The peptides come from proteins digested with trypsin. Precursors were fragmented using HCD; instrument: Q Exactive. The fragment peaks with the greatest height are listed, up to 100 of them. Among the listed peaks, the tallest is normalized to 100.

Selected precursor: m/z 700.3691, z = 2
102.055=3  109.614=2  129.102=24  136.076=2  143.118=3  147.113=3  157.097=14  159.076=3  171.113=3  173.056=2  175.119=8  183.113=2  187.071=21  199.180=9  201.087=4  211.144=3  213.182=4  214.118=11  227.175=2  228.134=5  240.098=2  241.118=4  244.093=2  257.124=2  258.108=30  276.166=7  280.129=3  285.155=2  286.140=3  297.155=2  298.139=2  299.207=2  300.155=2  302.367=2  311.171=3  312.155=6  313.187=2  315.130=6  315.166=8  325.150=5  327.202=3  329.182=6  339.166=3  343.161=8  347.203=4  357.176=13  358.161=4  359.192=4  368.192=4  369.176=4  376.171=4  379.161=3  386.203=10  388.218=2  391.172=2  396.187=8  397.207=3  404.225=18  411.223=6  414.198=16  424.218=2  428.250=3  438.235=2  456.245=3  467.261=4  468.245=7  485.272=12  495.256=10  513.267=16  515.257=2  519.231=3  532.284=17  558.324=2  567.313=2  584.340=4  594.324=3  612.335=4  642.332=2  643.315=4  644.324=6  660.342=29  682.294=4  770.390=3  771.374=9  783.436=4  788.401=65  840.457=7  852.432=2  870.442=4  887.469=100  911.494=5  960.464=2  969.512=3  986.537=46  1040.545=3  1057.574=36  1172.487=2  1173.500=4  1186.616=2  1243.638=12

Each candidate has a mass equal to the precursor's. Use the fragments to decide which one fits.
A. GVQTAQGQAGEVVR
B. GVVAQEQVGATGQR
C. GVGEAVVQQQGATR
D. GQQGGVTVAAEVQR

Answer: C

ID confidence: firm
Fragment matches: 102.055 (Imm-E), 129.102 (a2), 143.118 (AV-28 internal), 157.097 (b2), 159.076 (GE-28 internal), 171.113 (AV internal), 175.119 (y1), 187.071 (GE internal), 201.087 (EA internal), 214.118 (b3), 228.134 (VQ internal), 240.098 (GEA-18 internal), 257.124 (QQ internal), 258.108 (GEA internal), 276.166 (y2), 286.140 (VGE internal), 300.155 (EAV internal), 315.166 (a4), 325.150 (b4-18), 327.202 (VVQ internal), 343.161 (b4), 347.203 (y3), 357.176 (VGEA internal), 386.203 (a5), 396.187 (b5-18), 404.225 (y4), 414.198 (b5), 485.272 (a6), 495.256 (b6-18), 513.267 (b6), 515.257 (y5-17), 532.284 (y5), 584.340 (a7), 594.324 (b7-18), 612.335 (b7), 642.332 (y6-18), 643.315 (y6-17), 660.342 (y6), 770.390 (y7-18), 771.374 (y7-17), 788.401 (y7), 870.442 (y8-17), 887.469 (y8), 969.512 (y9-17), 986.537 (y9), 1040.545 (y10-17), 1057.574 (y10), 1186.616 (y11), 1243.638 (y12)